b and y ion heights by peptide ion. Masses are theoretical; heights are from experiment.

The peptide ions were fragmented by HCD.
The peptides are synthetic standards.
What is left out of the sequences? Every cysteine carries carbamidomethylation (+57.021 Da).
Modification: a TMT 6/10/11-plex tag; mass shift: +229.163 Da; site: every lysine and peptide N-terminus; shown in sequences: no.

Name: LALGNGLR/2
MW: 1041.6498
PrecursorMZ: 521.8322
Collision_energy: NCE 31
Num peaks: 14
175.119 100 y1
288.203 2 y2
343.254 60 b1
345.224 7 y3
414.291 41 b2
459.267 2 y4
516.289 26 y5
527.375 50 b3
584.397 25 b4
629.373 30 y6
698.440 23 b5
700.410 88 y7
755.461 88 b6
868.545 51 b7

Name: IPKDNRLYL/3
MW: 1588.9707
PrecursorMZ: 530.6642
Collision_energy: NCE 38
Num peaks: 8
132.102 5 y1
295.165 11 y2
343.254 49 b1
399.286 15 b3++
456.800 100 b4++
513.821 11 b5++
624.369 65 y8++
678.393 44 y5

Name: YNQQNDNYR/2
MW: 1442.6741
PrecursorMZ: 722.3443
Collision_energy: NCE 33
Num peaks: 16
175.119 30 y1
338.182 10 y2
393.234 26 b1
452.225 100 y3
507.276 16 b2
567.252 5 y4
635.335 14 b3
681.295 8 y5
763.394 18 b4
809.354 6 y6
877.437 10 b5
937.412 7 y7
992.464 61 b6
1051.455 22 y8
1106.506 14 b7
1269.570 9 b8

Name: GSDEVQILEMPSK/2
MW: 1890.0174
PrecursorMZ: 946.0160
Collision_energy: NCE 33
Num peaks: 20
287.192 6 b1
374.224 5 b2
376.276 21 y1
463.308 5 y2
489.251 51 b3
560.361 100 y3
618.293 29 b4
691.401 37 y4
717.362 22 b5
820.444 19 y5
845.420 42 b6
933.528 25 y6
958.504 29 b7
1046.612 9 y7
1071.588 16 b8
1174.670 8 y8
1200.631 30 b9
1273.739 3 y9
1331.671 15 b10
1402.781 5 y10

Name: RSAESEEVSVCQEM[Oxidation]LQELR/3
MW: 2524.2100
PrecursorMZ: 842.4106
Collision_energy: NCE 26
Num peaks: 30
175.119 21 y1
288.203 29 y2
337.195 10 b4++
380.711 3 b5++
386.271 3 b1
417.246 13 y3
445.232 24 b6++
509.754 100 b7++
545.304 27 y4
559.288 44 b8++
602.804 60 b9++
611.781 3 y9++
652.338 13 b10++
658.388 17 y5
673.383 6 b4
732.354 11 b11++
760.415 3 b5
796.383 10 b12++
805.424 10 y6
860.904 14 b13++
889.458 13 b6
934.466 13 y7
1018.500 46 b7
1062.525 10 y8
1117.569 13 b8
1204.601 19 b9
1222.555 17 y9
1303.669 11 b10
1321.624 3 y10
1408.656 6 y11

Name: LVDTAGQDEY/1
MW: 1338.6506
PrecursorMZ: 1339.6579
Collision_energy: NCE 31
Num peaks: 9
343.254 40 b1
442.323 28 b2
557.350 100 b3
658.397 43 b4
729.434 34 b5
786.456 24 b6
914.514 23 b7
1029.541 56 b8
1158.584 23 b9

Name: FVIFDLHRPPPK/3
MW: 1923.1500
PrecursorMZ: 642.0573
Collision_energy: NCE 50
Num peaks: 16
237.168 5 y2++
285.694 9 y3++
334.221 2 y4++
376.276 97 y1
377.239 100 b1
473.328 94 y2
476.307 75 b2
537.343 3 y7++
570.381 62 y3
589.391 41 b3
667.434 24 y4
736.460 10 b4
851.486 68 b5
964.570 3 b6
1073.678 3 y7
1101.629 2 b7

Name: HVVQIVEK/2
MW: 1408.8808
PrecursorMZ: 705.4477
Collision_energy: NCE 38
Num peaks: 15
347.216 2 b4++
367.229 100 b1
376.276 42 y1
466.298 65 b2
505.318 30 y2
565.366 32 b3
604.387 35 y3
693.424 34 b4
717.471 20 y4
806.509 16 b5
845.529 21 y5
905.577 8 b6
944.598 30 y6
1034.620 7 b7
1043.666 16 y7

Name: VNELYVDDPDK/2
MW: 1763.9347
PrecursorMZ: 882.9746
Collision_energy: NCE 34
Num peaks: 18
329.239 19 b1
376.276 63 y1
443.282 10 b2
491.303 3 y2
572.324 30 b3
588.355 100 y3
685.408 22 b4
703.382 13 y4
818.409 6 y5
848.472 16 b5
917.478 4 y6
947.540 6 b6
1062.567 10 b7
1080.541 5 y7
1177.594 22 b8
1193.625 2 y8
1389.674 3 b10
1436.711 2 y10

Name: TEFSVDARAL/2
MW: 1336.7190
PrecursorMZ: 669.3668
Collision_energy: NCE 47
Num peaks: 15
132.102 10 y1
203.139 12 y2
331.218 21 b1
359.240 8 y3
430.277 100 y4
460.260 43 b2
545.304 3 y5
607.329 29 b3
694.361 36 b4
731.405 3 y7
793.429 5 b5
878.473 5 y8
908.456 24 b6
979.493 3 b7
1007.516 2 y9

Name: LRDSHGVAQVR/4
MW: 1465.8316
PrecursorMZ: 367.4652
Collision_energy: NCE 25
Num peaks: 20
175.119 8 y1
237.145 5 y4++
274.187 14 y2
280.163 29 b5+++
299.170 30 b6+++
307.695 4 b3++
332.193 9 b7+++
351.211 2 b4++
355.872 4 b8+++
398.558 2 b9+++
402.246 25 y3
419.740 17 b5++
427.236 3 y8++
448.251 100 b6++
473.283 73 y4
497.785 19 b7++
533.304 8 b8++
572.352 5 y5
597.333 3 b9++
629.373 5 y6

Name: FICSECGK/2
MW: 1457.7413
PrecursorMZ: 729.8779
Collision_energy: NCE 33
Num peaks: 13
376.276 28 y1
377.239 100 b1
433.297 31 y2
490.323 60 b2
593.328 50 y3
650.353 23 b3
722.370 20 y4
737.385 13 b4
809.402 45 y5
866.428 30 b5
969.433 73 y6
1026.459 12 b6
1082.517 56 y7

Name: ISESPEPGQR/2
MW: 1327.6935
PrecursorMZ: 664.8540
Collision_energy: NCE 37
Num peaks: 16
175.119 27 y1
303.178 2 y2
343.254 28 b1
430.286 10 b2
457.252 100 y4
559.329 25 b3
586.294 1 y5
646.361 30 b4
683.347 12 y6
743.414 2 b5
770.379 22 y7
872.456 69 b6
899.422 5 y8
986.454 36 y9
1026.531 5 b8
1154.589 9 b9

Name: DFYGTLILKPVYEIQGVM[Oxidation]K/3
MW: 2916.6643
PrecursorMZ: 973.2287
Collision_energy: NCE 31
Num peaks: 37
345.197 11 b1
376.276 13 y1
492.266 7 b2
523.311 5 y2
622.380 2 y3
655.329 8 b3
679.401 9 y4
712.350 3 b4
755.458 100 b9++
803.984 3 b10++
807.460 7 y5
813.398 6 b5
853.518 19 b11++
883.518 8 y11++
920.544 8 y6
926.482 13 b6
935.050 13 b12++
940.060 6 y12++
996.602 4 y13++
999.571 26 b13++
1039.566 13 b7
1049.586 4 y7
1053.144 2 y14++
1056.113 15 b14++
1103.668 2 y15++
1120.143 11 b15++
1132.179 5 y16++
1148.653 14 b16++
1152.650 9 b8
1198.188 8 b17++
1212.650 4 y8
1213.710 4 y17++
1271.705 3 b18++
1287.245 3 y18++
1311.718 2 y9
1408.771 21 y10
1509.908 5 b9